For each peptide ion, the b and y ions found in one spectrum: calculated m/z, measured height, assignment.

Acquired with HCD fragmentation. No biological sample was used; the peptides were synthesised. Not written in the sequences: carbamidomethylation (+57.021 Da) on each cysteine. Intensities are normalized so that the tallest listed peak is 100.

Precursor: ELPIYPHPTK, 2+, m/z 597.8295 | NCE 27
```
> 147.1128/3 <y1>
> 243.1339/7 <b2>
> 340.1867/1 <b3>
> 345.2133/8 <y3>
> 476.7662/100 <y8^2>
> 482.2722/2 <y4>
> 533.3082/3 <y9^2>
> 579.3250/17 <y5>
> 616.3341/1 <b5>
> 742.3882/21 <y6>
> 850.4457/1 <b7>
> 855.4723/7 <y7>
> 952.5251/28 <y8>
> 1048.5463/1 <b9>
```

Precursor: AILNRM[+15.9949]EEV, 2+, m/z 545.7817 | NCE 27
```
> 118.0863/26 <y1>
> 185.1284/59 <b2>
> 453.7211/28 <y7^2>
> 487.2422/28 <b8^2>
> 793.3509/47 <y6>
> 906.4349/100 <y7>
> 973.4772/28 <b8>
```

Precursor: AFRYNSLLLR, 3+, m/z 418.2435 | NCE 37
```
> 175.1190/81 <y1>
> 201.1472/2 <y3^2>
> 219.1128/5 <b2>
> 288.2030/44 <y2>
> 375.2139/17 <b3>
> 401.2871/100 <y3>
> 514.3712/19 <y4>
> 517.8089/9 <y8^2>
> 538.2772/6 <b4>
> 591.3431/10 <y9^2>
> 601.4032/13 <y5>
> 652.3202/14 <b5>
> 715.4461/3 <y6>
> 739.3522/15 <b6>
> 852.4363/2 <b7>
> 878.5094/4 <y7>
```